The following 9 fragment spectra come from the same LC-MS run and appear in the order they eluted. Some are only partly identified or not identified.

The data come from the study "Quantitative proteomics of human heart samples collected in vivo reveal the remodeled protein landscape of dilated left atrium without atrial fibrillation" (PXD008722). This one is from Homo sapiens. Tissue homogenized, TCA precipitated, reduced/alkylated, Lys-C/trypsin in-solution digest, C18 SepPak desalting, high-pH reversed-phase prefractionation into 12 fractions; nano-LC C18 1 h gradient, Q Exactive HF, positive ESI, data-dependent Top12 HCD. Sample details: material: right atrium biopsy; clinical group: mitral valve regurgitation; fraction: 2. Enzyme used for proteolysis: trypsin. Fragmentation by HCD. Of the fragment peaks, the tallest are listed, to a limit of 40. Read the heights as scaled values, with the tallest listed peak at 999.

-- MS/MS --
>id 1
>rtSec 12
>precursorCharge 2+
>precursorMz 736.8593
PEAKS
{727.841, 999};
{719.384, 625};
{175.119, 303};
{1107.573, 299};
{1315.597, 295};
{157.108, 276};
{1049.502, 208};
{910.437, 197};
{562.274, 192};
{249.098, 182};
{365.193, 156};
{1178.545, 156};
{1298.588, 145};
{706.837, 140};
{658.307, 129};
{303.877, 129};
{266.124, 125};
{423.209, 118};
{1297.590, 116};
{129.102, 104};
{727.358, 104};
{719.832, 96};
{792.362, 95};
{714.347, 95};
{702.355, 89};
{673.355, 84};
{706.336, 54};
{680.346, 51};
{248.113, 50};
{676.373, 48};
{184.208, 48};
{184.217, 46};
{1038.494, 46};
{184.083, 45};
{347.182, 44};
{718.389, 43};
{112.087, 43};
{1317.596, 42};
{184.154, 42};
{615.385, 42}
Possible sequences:
1) RHEKETEQMQR via the M+1 peak [99%]
Modifications: none; Matched intensity: 55%; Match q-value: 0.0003; Source protein: STE20-like serine/threonine-protein kinase (SLK, Q9H2G2); Residues: 1041-1051
Assignments: immonium R-NH3 112.09; y1-H2O 157.11; y1 175.12; b3 423.21; y4 562.27; y10²⁺ 658.31; b5 680.35; precursor-NH3²⁺ 727.84; y6 792.36; b7 910.44; b8 1038.49; y8 1049.50; y9 1178.55; b10 1297.59; y10-NH3 1298.59; y10 1315.60

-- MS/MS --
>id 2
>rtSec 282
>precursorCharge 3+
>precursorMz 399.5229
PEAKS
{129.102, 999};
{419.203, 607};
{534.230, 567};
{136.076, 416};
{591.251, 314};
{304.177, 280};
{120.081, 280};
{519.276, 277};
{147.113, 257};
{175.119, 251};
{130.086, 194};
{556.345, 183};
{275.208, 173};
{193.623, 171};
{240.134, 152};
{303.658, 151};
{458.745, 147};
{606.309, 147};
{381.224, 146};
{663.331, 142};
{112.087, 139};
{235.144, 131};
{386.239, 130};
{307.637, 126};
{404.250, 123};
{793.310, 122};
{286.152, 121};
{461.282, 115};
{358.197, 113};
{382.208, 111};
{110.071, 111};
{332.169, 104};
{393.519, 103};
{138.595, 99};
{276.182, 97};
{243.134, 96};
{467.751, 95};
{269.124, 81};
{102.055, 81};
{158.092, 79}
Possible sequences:
1) RFN[+0.9840]DGSDEKK [99%]
Modifications: deamidation on N3; Matched intensity: 68%; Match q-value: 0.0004; Source protein: ATP synthase F(1) complex subunit alpha, mitochondrial (ATP5F1A, P25705); Residues: 231-240
Assignments: immonium E 102.06; immonium R-NH3 112.09; immonium F 120.08; y1-H2O 129.10; y1-NH3 130.09; y1 147.11; y3-H2O²⁺ 193.62; y2 275.21; a2 276.18; y5²⁺ 303.66; b2 304.18; y6²⁺ 332.17; y3-H2O 386.24; precursor-H2O³⁺ 393.52; y3 404.25; b3 419.20; y4 519.28; b4 534.23; b5 591.25; y5 606.31; y6 663.33; b7 793.31

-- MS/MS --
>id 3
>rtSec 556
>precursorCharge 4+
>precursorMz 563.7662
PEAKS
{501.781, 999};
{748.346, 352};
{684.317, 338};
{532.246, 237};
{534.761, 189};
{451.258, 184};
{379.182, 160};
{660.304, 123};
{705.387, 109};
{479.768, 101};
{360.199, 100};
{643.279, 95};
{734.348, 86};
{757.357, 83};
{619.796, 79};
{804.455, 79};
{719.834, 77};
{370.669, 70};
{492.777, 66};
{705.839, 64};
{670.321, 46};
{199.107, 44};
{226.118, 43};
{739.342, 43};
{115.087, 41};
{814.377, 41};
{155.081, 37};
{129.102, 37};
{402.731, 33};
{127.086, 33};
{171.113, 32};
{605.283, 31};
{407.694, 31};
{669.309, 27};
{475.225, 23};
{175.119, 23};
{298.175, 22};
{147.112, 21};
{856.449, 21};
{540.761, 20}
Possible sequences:
1) GTP[+15.9949]GTRGPRGDP[+15.9949]GEAGPQGDQGR [30%]
Assignments: internal-GP-CO 127.09; internal-GP 155.08; y1 175.12; internal-PQ 226.12; y3 360.20; y7-NH3²⁺ 370.67; y7²⁺ 379.18; y8²⁺ 407.69; y4 475.23; y5 532.25; b11²⁺ 534.76; b13²⁺ 619.80; y6-NH3 643.28; y6 660.30; b14²⁺ 684.32; b15²⁺ 719.83; y7-H2O 739.34; b16²⁺ 748.35; y7 757.36; y8 814.38

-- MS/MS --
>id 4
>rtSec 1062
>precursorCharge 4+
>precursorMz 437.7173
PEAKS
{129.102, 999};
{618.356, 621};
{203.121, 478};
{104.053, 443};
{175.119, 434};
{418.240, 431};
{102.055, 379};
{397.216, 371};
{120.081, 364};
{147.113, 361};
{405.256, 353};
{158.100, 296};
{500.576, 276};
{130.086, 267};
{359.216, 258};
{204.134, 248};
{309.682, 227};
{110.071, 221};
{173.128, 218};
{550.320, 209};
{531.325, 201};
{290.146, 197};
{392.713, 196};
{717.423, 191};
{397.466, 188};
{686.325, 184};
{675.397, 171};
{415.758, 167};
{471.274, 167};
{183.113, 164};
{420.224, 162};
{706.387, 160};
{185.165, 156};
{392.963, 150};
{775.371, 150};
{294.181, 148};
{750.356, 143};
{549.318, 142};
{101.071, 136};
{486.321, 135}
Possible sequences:
1) MVQQEC[+57.0215]KHFQNLGK via the M+1 peak [60%]
Assignments: immonium Q 101.07; immonium E 102.06; immonium M 104.05; immonium H 110.07; immonium F 120.08; y1-H2O 129.10; y1-NH3 130.09; y1 147.11; a2 203.12; y2 204.13; y11-NH3²⁺ 686.33; y6 706.39; y12-NH3²⁺ 750.36

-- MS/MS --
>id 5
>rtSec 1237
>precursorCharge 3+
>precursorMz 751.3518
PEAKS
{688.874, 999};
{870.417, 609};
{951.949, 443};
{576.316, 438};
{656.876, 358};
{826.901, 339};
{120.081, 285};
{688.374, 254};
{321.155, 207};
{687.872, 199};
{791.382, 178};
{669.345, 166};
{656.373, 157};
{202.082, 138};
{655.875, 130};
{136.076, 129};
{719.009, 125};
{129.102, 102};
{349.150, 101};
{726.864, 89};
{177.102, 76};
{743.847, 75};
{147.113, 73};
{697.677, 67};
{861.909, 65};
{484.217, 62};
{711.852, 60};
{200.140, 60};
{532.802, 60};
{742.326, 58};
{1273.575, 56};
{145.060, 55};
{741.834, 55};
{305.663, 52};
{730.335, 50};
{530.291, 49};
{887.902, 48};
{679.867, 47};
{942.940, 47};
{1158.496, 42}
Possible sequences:
1) SGGFYSAEDADSPPERGQRPK via the M+1 peak [99%]
Modifications: none; Matched intensity: 53%; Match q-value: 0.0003; Source protein: Spermatogenesis-associated protein 20 (SPATA20, Q8TB22); Residues: 376-396
Assignments: immonium F 120.08; y1-H2O 129.10; immonium Y 136.08; b2 145.06; y1 147.11; b3 202.08; a4 321.16; b4 349.15; y9²⁺ 532.80; y10²⁺ 576.32; y12²⁺ 669.35; y13²⁺ 726.86; y14²⁺ 791.38; y15²⁺ 826.90; y16-NH3²⁺ 861.91; y16²⁺ 870.42; y17-H2O²⁺ 942.94; y17²⁺ 951.95

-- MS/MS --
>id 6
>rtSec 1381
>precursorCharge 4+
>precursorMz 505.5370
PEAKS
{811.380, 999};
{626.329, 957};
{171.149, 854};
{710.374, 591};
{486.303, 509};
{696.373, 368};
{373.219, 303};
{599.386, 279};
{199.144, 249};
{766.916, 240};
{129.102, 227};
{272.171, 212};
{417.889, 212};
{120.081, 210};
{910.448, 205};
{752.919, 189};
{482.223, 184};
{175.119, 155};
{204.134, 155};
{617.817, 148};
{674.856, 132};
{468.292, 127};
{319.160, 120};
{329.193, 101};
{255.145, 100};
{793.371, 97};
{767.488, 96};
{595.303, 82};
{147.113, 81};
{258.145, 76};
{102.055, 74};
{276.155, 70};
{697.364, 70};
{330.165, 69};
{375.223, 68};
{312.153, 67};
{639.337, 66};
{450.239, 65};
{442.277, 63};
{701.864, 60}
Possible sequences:
1) NKDAVRRPQADPALLTPR via the M+1 peak [90%]
Modifications: none; Matched intensity: 46%; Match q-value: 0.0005; Source protein: Translation initiation factor IF-2, mitochondrial (MTIF2, P46199); Residues: 162-179
Assignments: y1 175.12; y2-NH3 255.15; y2 272.17; y3 373.22; b11³⁺ 417.89; b12³⁺ 450.24; y4-H2O 468.29; y4 486.30; y5 599.39; b11-NH3²⁺ 617.82; b11²⁺ 626.33; b12²⁺ 674.86; b13-NH3²⁺ 701.86; b13²⁺ 710.37; b14²⁺ 766.92

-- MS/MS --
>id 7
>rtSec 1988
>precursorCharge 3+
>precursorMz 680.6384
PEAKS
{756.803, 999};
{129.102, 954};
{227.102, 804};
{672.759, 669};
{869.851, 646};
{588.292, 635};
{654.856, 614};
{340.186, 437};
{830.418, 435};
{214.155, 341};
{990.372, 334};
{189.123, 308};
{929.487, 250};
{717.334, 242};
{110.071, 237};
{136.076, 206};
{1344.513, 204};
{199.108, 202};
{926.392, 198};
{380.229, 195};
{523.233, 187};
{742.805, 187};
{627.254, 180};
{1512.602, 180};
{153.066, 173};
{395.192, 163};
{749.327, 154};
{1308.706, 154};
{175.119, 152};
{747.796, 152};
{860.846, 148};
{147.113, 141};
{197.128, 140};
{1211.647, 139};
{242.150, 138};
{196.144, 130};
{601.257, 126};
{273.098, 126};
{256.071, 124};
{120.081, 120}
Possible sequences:
1) SC[+57.0215]DKTHTC[+57.0215]PPC[+57.0215]PAPELLG [85%]
Modifications: carbamidomethylation on C2, carbamidomethylation on C8 and carbamidomethylation on C11; Matched intensity: 41%; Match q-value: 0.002
Assignments: immonium H 110.07; y2 189.12; internal-PEL 340.19; internal-PAPE 395.19; internal-PPC[+57.0215]PA 523.23; b11²⁺ 672.76; b13-H2O²⁺ 747.80; b13²⁺ 756.80; b15-H2O²⁺ 860.85; b15²⁺ 869.85; b16²⁺ 926.39; b8 990.37; b11 1344.51; b13 1512.60

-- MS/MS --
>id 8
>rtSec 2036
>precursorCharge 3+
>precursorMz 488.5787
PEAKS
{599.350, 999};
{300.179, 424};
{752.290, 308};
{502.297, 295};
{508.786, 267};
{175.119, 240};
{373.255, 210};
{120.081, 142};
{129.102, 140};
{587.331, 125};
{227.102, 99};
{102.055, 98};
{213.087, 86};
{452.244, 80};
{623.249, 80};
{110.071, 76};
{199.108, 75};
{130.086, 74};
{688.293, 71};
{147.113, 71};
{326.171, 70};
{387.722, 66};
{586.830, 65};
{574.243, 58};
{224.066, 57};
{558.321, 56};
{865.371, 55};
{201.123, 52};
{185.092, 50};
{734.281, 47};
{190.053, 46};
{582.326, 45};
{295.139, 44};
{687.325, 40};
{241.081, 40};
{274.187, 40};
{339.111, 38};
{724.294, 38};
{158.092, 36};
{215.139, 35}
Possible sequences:
1) KM[+15.9949]W[+31.9898]EELPEVVR [90%]
Modifications: oxidation on M2 and dioxidation on W3; Matched intensity: 65%; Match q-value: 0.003; Source protein: D-beta-hydroxybutyrate dehydrogenase, mitochondrial (BDH1, Q02338); Residues: 259-269
Assignments: immonium E 102.06; y1-NH3 158.09; y1 175.12; internal-PE-CO 199.11; internal-PE 227.10; y2 274.19; y5²⁺ 300.18; internal-PEV 326.17; y3 373.26; y4 502.30; y5-NH3 582.33; y5 599.35; b4 623.25; b5-CH4SO 688.29; a5 724.29; b5-H2O 734.28; b5 752.29; b6 865.37

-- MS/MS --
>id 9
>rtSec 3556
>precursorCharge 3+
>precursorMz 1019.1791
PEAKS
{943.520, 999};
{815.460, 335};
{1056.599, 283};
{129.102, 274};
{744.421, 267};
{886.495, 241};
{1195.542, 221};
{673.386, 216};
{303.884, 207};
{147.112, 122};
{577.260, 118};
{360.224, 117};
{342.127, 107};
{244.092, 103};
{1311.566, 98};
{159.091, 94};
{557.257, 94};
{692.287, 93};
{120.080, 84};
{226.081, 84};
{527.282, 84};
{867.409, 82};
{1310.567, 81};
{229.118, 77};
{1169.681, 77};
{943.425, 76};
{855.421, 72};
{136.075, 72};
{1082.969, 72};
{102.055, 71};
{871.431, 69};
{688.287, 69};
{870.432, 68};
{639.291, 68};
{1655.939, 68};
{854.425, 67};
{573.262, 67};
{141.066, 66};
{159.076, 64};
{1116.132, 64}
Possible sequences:
1) GTEW[+3.9949]VDPEDPTVIAENELLGAAAAIEAAAK [35%]
Assignments: immonium E 102.06; y1-H2O 129.10; b2-H2O 141.07; y1 147.11; b2 159.08; immonium W 159.09; internal-EN-H2O 226.08; internal-EN 244.09; internal-DPE 342.13; y4 360.22; b5 577.26; y7 673.39; b6 692.29; y8 744.42; y9 815.46; y10 886.50; y11 943.52; y12 1056.60; y13 1169.68